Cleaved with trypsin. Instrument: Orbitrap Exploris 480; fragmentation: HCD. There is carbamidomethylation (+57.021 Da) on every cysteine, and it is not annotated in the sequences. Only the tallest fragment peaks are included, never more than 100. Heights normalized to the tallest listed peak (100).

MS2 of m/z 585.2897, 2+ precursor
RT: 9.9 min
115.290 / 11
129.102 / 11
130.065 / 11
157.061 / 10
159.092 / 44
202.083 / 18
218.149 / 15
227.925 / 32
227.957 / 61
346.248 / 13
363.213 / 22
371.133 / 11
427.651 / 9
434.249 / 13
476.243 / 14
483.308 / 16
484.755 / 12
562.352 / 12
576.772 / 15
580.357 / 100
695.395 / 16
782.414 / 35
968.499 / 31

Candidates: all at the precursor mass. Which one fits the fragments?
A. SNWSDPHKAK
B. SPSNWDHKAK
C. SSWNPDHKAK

Option: A; peptide: SNWSDPHKAK.

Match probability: 0.99
Fragment annotation:
  129.102 y1-H2O
  159.092 immonium W
  202.083 b2
  218.149 y2
  346.248 y3
  363.213 internal-PHK
  371.133 b3-NH3
  434.249 internal-PHKA
  476.243 y8-NH3++
  483.308 y4
  484.755 y8++
  576.772 precursor-NH3++
  580.357 y5
  695.395 y6
  782.414 y7
  968.499 y8